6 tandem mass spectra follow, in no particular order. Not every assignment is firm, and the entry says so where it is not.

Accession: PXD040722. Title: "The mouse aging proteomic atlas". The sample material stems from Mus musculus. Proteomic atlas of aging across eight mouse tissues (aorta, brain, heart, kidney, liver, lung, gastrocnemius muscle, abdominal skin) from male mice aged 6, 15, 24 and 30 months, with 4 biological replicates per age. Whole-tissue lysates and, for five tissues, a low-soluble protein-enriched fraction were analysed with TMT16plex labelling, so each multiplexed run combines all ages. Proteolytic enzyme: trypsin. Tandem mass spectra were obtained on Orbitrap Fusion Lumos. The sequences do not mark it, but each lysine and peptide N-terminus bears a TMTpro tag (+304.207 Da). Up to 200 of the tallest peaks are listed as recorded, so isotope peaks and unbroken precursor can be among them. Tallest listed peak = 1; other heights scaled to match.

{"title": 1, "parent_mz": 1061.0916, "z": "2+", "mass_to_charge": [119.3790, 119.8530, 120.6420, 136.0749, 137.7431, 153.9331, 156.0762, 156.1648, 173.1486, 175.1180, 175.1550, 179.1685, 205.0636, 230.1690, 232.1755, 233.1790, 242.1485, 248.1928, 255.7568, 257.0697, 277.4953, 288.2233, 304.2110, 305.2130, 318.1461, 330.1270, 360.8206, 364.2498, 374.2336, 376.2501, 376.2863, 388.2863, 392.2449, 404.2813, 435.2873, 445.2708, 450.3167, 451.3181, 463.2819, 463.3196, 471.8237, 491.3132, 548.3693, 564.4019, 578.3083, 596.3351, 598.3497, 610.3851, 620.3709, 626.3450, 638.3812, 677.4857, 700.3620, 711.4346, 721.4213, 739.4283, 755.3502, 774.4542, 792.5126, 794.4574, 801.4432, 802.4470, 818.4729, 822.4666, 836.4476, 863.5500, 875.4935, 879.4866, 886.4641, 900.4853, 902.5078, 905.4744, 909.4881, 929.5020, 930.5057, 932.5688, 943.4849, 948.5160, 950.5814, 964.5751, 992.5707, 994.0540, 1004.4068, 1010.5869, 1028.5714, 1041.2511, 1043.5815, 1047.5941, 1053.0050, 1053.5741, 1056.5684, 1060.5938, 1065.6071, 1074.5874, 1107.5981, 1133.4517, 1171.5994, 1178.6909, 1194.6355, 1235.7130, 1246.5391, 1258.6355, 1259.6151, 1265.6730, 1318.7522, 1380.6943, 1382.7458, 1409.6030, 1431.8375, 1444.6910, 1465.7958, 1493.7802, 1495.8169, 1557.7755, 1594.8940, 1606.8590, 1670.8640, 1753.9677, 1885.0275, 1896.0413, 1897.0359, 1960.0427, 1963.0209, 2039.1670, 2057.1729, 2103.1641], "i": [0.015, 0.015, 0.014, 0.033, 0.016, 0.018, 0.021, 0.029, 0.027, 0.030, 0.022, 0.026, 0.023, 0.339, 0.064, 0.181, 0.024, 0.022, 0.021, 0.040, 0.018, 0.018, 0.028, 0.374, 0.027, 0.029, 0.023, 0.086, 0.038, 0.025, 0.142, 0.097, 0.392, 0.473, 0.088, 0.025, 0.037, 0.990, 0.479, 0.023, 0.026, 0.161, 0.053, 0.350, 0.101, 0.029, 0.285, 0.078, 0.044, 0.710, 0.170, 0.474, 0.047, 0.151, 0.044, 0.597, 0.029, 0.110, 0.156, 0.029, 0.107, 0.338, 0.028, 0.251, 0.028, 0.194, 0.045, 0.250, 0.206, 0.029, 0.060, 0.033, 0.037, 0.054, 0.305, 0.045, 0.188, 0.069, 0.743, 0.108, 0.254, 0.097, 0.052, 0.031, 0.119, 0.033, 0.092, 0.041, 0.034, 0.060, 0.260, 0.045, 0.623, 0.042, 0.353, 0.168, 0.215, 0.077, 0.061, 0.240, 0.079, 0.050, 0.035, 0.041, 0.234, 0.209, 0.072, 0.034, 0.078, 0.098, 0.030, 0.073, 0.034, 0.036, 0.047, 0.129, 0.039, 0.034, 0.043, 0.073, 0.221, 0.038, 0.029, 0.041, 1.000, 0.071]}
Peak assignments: 451.3181 y1, 564.4019 y2, 677.4857 y3, 792.5126 y4, 863.5500 y5, 950.5814 y6, 1065.6071 y7, 1178.6909 y8, 1235.7130 y9, 1382.7458 y10, 392.2449 b1, 463.2819 b2, 626.3450 b3, 739.4283 b4, 886.4641 b5, 943.4849 b6, 1056.5684 b7, 1171.5994 b8, 1258.6355 b9, 1444.6910 b11, 1557.7755 b12, 1670.8640 b13, 932.5688 y6-H2O, 1047.5941 y7-H2O, 1318.7522 y10-CH4SO, 1431.8375 y11-CH4SO, 1594.8940 y12-CH4SO, 445.2708 b2-H2O, 721.4213 b4-H2O, 822.4666 b5-CH4SO, 879.4866 b6-CH4SO, 992.5707 b7-CH4SO, 1107.5981 b8-CH4SO, 1194.6355 b9-CH4SO, 1265.6730 b10-CH4SO, 1380.6943 b11-CH4SO, 1493.7802 b12-CH4SO, 1606.8590 b13-CH4SO, 364.2498 a1, 435.2873 a2, 598.3497 a3, 711.4346 a4, 1028.5714 a7, 205.0636 internal-M[Oxidation]G, 318.1461 internal-LM[Oxidation]G, 136.0749 imm Y, 305.2130 cleaved tag
Top candidate: SAYLM[Oxidation]GLN[Deamidated]SADLLK (prob. 99%)

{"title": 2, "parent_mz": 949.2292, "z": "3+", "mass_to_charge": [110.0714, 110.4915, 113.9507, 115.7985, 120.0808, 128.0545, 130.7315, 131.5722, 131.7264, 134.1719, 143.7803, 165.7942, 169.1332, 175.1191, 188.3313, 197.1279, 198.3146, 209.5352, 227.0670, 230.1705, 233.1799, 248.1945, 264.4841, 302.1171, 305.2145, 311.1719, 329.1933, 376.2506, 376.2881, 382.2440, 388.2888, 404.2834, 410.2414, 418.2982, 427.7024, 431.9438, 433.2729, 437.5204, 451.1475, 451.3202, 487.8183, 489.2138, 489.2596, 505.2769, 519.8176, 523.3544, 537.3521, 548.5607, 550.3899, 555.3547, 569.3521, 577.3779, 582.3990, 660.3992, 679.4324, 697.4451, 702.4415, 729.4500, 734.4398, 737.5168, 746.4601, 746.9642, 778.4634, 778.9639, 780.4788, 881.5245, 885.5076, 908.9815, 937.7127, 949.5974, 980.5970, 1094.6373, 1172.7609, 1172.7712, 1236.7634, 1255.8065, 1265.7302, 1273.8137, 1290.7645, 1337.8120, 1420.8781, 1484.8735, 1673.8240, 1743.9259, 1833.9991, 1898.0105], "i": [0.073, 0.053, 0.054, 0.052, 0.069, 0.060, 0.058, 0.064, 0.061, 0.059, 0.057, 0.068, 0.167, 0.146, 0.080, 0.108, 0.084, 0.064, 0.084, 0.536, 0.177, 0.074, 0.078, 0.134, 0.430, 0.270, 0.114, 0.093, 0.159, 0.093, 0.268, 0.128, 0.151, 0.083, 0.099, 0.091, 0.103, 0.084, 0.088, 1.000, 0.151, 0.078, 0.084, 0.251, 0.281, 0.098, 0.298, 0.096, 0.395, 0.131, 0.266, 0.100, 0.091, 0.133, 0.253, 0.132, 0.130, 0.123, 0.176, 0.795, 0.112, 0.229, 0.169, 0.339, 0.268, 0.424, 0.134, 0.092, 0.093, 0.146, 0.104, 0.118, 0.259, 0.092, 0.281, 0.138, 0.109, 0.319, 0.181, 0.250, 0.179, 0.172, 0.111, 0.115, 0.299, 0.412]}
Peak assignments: 451.3202 y1, 550.3899 y2, 679.4324 y3, 780.4788 y4, 881.5245 y5, 980.5970 y6, 1094.6373 y7, 1290.7645 y9, 737.5168 b1, 519.8176 b4 2+, 569.3521 b5 2+, 1236.7634 b6, 1337.8120 b7, 1484.8735 b8, 778.4634 b9 2+, 660.3992 b7-H2O 2+, 302.1171 internal-P[Oxidation]GM, 311.1719 internal-PVN, 410.2414 internal-PVNV, 120.0808 imm F, 305.2145 cleaved tag
Top candidate: KP[Oxidation]GMVVTFAPVNVTTEVK (prob. 60%); else KPGM[Oxidation]VVTFAPVNVTTEVK (prob. 40%)
The fragments leave the site open.

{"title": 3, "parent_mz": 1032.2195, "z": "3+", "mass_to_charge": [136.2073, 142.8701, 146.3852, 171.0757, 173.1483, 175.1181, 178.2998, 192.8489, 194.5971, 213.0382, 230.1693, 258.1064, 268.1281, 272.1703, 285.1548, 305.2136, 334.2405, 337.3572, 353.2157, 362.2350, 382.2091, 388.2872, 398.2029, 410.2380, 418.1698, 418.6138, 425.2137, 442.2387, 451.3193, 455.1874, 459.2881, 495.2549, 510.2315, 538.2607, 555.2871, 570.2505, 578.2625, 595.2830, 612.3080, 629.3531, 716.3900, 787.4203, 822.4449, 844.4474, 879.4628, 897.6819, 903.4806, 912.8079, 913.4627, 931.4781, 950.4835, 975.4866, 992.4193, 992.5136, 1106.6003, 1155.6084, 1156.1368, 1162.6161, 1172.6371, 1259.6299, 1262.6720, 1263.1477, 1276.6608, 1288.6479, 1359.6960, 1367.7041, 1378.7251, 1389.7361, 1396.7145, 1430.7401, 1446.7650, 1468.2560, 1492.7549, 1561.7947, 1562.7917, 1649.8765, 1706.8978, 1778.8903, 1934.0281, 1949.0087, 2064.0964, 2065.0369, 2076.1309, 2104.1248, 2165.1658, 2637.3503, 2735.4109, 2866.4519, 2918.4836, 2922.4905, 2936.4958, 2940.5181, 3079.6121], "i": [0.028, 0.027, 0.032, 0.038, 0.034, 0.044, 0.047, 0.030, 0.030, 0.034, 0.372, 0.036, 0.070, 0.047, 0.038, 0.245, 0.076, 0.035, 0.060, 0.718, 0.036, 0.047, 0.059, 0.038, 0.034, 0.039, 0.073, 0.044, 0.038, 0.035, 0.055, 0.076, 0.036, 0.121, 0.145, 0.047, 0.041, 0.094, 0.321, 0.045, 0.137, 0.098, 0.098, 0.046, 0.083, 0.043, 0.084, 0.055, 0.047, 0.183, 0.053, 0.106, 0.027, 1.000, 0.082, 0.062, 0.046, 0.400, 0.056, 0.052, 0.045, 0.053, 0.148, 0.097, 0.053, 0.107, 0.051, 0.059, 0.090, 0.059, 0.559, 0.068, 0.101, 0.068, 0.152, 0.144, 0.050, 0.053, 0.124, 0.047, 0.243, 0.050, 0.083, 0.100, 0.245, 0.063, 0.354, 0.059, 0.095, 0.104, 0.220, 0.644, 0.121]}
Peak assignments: 175.1181 y1, 272.1703 y2, 442.2387 y4, 555.2871 y5, 612.3080 y6, 822.4449 y8, 879.4628 y9, 992.5136 y10, 1162.6161 y12, 1276.6608 y13, 1389.7361 y14, 1446.7650 y15, 1561.7947 y16, 362.2350 b1, 459.2881 b2, 629.3531 b4, 716.3900 b5, 787.4203 b6, 844.4474 b7, 931.4781 b8, 425.2137 y4-NH3, 538.2607 y5-NH3, 595.2830 y6-NH3, 975.4866 y10-NH3, 1259.6299 y13-NH3, 913.4627 b8-H2O, 334.2405 a1, 903.4806 a8, 171.0757 internal-P[Oxidation]G, 258.1064 internal-P[Oxidation]GS, 268.1281 internal-PP[Oxidation]G, 285.1548 internal-GLN, 398.2029 internal-NGLP[Oxidation], 305.2136 cleaved tag
Top candidate: GPP[Oxidation]GSAGSP[Oxidation]GKDGLNGLP[Oxidation]GPIGP[Oxidation]P[Oxidation]GPR (prob. 70%)

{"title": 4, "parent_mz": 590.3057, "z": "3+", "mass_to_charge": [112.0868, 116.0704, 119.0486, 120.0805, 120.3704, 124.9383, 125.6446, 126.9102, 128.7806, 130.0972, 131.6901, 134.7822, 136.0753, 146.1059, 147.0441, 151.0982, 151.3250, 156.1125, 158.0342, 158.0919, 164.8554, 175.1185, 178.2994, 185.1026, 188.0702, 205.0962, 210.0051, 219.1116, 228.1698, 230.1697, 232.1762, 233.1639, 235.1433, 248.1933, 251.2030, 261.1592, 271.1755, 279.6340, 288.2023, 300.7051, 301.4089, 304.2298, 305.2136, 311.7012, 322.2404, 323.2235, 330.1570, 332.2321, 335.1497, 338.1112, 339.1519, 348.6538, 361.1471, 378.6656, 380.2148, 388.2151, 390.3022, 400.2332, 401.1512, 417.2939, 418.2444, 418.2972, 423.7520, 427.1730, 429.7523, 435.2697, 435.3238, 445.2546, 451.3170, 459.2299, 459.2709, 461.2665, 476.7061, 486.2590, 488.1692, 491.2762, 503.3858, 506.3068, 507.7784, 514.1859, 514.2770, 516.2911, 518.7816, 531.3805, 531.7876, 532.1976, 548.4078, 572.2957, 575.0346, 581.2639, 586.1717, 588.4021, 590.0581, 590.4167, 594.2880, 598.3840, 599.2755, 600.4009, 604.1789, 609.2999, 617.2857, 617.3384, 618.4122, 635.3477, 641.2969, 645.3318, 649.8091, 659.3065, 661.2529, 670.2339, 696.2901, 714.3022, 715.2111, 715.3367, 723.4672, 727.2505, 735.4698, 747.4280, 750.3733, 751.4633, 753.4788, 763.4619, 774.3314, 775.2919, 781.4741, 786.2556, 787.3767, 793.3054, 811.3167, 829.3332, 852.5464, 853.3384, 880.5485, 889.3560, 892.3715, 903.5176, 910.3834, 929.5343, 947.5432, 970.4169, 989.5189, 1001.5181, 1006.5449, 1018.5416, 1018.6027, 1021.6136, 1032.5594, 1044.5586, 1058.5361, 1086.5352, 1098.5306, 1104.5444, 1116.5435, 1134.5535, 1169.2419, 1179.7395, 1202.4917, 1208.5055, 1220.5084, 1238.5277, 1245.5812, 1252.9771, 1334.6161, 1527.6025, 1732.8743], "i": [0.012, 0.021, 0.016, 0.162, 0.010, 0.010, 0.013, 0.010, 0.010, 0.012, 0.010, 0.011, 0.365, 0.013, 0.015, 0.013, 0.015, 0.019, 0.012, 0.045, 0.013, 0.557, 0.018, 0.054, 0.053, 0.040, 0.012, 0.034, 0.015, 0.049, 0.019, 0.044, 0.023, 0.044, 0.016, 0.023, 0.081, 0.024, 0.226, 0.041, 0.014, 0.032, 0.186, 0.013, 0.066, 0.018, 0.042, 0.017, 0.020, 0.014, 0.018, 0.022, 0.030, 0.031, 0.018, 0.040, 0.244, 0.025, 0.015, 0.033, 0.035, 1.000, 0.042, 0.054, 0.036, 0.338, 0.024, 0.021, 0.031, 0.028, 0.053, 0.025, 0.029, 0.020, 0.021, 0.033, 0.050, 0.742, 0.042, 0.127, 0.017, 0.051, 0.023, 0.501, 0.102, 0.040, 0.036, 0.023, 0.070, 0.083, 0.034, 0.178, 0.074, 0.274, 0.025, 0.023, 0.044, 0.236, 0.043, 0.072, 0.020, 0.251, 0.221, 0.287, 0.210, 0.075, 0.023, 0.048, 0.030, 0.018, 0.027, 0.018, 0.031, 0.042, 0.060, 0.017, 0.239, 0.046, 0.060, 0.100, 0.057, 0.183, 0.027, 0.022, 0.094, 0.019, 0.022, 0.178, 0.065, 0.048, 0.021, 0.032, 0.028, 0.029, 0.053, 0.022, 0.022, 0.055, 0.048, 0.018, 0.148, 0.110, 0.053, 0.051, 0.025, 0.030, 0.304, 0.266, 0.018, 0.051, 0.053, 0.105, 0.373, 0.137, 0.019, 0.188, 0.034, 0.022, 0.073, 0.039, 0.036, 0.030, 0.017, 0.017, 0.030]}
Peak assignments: 175.1185 y1, 288.2023 y2, 435.2697 y3, 506.3068 y4, 659.3065 y5, 330.1570 y5 2+, 774.3314 y6, 889.3560 y7, 1238.5277 y10, 418.2972 b1, 531.3805 b2, 618.4122 b3, 781.4741 b4, 880.5485 b5, 158.0919 y1-NH3, 271.1755 y2-NH3, 418.2444 y3-NH3, 641.2969 y5-H2O, 378.6656 y6-H2O 2+, 970.4169 y8-H2O, 1220.5084 y10-H2O, 600.4009 b3-H2O, 763.4619 b4-H2O, 1245.5812 b8-H2O, 390.3022 a1, 503.3858 a2, 753.4788 a4, 852.5464 a5, 219.1116 internal-AF, 233.1639 internal-FI-CO, 261.1592 internal-FI, 112.0868 imm R-NH3, 120.0805 imm F, 136.0753 imm Y, 305.2136 cleaved tag
Top candidate: LLSYVDDEAFIR + an aluminium ion in place of three protons (+23.958 Da) (site open) (prob. 90%)

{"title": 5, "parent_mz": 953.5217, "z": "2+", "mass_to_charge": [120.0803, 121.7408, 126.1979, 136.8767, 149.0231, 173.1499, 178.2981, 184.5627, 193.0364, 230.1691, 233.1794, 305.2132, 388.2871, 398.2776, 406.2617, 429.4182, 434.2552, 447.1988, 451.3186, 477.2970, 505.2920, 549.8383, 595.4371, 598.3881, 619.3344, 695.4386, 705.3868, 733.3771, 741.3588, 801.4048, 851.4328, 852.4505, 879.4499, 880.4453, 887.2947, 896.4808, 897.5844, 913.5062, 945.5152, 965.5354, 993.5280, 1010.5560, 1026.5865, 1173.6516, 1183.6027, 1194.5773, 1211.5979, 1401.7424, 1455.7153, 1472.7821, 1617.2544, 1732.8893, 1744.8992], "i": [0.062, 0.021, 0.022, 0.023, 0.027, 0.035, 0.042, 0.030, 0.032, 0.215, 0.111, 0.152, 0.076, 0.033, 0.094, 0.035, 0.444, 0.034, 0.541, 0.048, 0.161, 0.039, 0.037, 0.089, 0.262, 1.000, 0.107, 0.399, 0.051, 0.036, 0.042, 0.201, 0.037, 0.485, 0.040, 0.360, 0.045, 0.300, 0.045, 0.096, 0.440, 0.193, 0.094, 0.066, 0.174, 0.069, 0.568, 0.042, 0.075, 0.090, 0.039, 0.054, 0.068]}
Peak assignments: 451.3186 y1, 598.3881 y2, 695.4386 y3, 913.5062 y4, 1026.5865 y5, 1173.6516 y6, 1401.7424 y8, 1472.7821 y9, 434.2552 b1, 505.2920 b2, 619.3344 b3, 733.3771 b4, 880.4453 b5, 993.5280 b6, 1211.5979 b7, 1455.7153 b9, 896.4808 y4-NH3, 1194.5773 b7-NH3, 406.2617 a1, 477.2970 a2, 705.3868 a4, 852.4505 a5, 965.5354 a6, 1183.6027 a7, 447.1988 internal-ANNF, 120.0803 imm F, 305.2132 cleaved tag
Top candidate: EANNFLW[Dioxidation]PFK (prob. 90%)

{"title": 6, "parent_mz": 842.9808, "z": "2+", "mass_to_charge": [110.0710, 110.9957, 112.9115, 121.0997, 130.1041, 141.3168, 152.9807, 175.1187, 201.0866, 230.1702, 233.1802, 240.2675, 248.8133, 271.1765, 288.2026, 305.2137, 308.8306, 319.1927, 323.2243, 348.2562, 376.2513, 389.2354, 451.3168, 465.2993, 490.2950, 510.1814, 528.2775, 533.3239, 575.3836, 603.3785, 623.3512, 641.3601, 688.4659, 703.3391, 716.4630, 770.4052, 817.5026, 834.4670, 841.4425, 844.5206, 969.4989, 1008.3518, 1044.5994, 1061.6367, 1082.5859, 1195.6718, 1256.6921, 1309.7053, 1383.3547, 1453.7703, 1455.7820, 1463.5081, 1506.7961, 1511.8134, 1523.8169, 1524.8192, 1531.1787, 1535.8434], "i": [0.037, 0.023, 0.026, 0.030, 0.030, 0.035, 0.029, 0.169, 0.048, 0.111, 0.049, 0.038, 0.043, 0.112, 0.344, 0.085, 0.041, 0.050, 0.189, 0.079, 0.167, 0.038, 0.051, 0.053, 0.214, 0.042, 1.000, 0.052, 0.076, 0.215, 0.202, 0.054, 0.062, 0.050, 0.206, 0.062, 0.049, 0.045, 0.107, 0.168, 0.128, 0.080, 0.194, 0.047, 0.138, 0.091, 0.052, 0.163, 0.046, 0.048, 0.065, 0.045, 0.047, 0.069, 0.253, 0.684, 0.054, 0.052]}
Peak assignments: 175.1187 y1, 288.2026 y2, 528.2775 y4, 641.3601 y5, 770.4052 y6, 969.4989 y8, 1082.5859 y9, 1195.6718 y10, 1309.7053 y11, 376.2513 b1, 490.2950 b2, 603.3785 b3, 716.4630 b4, 1044.5994 b7, 271.1765 y2-NH3, 623.3512 y5-H2O, 348.2562 a1, 575.3836 a3, 688.4659 a4, 834.4670 parent-NH3 2+, 201.0866 internal-AE, 305.2137 cleaved tag
Top candidate: ANLLQAEIE[Dehydrated]ELR (prob. 45%); else ANLLQAEIEE[Dehydrated]LR (prob. 45%)
The fragments leave the site open.